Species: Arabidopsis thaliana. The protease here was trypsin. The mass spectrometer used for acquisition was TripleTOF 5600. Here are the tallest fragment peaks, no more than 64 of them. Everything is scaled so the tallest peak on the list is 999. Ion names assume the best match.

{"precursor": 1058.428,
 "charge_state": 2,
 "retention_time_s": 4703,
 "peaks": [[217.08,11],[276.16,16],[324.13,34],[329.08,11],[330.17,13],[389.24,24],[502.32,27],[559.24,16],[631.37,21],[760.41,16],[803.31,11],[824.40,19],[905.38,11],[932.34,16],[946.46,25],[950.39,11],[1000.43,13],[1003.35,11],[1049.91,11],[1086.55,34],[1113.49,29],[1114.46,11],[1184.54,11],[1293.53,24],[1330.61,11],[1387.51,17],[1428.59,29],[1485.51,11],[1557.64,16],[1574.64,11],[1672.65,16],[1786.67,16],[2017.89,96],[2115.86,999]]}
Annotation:
389.24 y3
502.32 y4
631.37 y5
760.41 y6
946.46 y8
1113.49 y9
1428.59 y12
1557.64 y13
1672.65 y14
1786.67 y15
950.39 y16^2+
330.17 b3
559.24 b5
803.31 b7
932.34 b8
1485.51 b13
1086.55 y10-H3PO4
1330.61 y12-H3PO4
1387.51 b13-H3PO4
1049.91 prec-NH3^2+
2115.86 prec
Ranked matches:
  SEINDEDEAS[Phospho]GEEELLEK - 99%
Molecular formula: C82H131N20O43P
Calculated monoisotopic mass: 2114.8417 Da
Explained intensity: 83%
Backbone bonds with an ion: 13 of 17
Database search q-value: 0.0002
Order taken from the database: S1-E2, G11-E12, L16-K18